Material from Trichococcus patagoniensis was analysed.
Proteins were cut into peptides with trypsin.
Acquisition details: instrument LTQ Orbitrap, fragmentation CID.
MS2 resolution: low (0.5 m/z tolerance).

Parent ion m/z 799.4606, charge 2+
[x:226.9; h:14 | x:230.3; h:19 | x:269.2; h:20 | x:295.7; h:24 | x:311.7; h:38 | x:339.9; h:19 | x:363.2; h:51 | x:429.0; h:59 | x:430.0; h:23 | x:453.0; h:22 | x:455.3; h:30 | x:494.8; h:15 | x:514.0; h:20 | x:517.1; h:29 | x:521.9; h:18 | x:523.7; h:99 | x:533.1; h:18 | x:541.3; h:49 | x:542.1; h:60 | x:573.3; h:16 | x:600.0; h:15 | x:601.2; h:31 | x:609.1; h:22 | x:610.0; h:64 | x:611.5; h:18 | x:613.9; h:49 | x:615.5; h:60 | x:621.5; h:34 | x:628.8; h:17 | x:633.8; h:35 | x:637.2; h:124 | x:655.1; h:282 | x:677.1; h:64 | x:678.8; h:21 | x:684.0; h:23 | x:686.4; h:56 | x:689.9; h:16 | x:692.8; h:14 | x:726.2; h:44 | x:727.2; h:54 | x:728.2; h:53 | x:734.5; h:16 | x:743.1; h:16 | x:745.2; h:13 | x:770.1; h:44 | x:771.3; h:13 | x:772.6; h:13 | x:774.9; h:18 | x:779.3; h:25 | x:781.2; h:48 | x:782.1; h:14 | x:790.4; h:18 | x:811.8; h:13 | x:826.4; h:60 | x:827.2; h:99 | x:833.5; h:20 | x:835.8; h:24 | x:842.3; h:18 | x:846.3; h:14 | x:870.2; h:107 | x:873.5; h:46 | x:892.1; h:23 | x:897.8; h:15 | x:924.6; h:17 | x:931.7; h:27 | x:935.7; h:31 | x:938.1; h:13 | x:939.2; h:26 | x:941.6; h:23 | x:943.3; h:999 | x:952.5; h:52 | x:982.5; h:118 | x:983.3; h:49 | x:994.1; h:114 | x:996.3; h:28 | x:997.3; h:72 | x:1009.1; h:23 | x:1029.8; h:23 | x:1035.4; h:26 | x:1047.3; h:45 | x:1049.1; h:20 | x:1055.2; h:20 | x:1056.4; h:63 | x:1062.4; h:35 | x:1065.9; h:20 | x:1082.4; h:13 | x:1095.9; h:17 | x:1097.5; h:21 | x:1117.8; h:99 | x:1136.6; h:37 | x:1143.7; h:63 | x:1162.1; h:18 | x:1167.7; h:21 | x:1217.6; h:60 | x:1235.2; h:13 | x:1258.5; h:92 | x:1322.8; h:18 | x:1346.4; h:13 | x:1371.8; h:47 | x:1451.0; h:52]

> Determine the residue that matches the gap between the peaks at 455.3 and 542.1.
The residue matching the gap of 86.8 is serine (S), residue mass 87.0.

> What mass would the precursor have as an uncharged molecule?
The calculation (m/z − 1.00728) × 2 returns 1596.907 Da.

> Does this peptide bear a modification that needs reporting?
No, none to report.

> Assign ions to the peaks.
{"y3": 363.2, "y9": 943.3, "y10": 1056.4, "y12": 1258.5, "y13++": 686.4, "b4": 455.3, "b5": 542.1, "b6": 655.1, "b9": 952.5, "b11": 1136.6, "b6-H2O": 637.2, "b12-H2O": 1217.6}

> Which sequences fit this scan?
ILIDSIPEALAVTDK
How sure: 0.99

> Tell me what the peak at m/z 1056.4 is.
At m/z 1056.4 the ion is y10, which denotes the last 10 residues (IPEALAVTDK), charge 1+.

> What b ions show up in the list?
b4, b5, b6, b9 and b11.